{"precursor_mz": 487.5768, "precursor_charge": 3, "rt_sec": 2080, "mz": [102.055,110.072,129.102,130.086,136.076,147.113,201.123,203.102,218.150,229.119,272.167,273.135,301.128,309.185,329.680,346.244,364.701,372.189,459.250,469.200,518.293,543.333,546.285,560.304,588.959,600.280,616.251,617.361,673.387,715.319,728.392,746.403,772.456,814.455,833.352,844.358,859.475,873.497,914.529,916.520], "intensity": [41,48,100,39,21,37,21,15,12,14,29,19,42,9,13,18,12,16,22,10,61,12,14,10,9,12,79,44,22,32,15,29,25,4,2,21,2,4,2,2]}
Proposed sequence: HYWEVEVGDKAK
Confidence: 0.99
Other candidates: nothing close
Modifications: none; Elemental formula: C67H97N17O20; Intensity explained: 79%; Cleavages seen: 8 of 11; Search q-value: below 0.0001; Protein match: Zinc finger protein RFP (Trim27, Q62158); Location: 371-382; Order taken from the database: H1-Y2, W3-E4, G8-D9
Peak labels:
129.102,y1-18
616.251,b4
518.293,y5
110.072,imm H
617.361,y6
301.128,b2
102.055,imm E
130.086,y1-17
147.113,y1
715.319,b5
746.403,y7
844.358,b6
136.076,imm Y
201.123,y2-17
273.135,a2
346.244,y3
372.189,int GDKA
728.392,y7-18
229.119,int EV
364.701,y7-18^2+
218.150,y2
469.200,b3-18
309.185,y6^2+
Likely co-fragmented peptide: TTVIQDGIK/2 at m/z 487.78, with b2 203.102, y5 560.304, y6 673.387, y7 772.456, y8 873.497

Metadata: The sample was sourced from Mus musculus. Sample conditions: material: nuclear extract; extract: GFP-trap immunoprecipitate. The proteins underwent trypsin digestion. The instrument in this experiment was Q Exactive HF-X; ions were fragmented by HCD.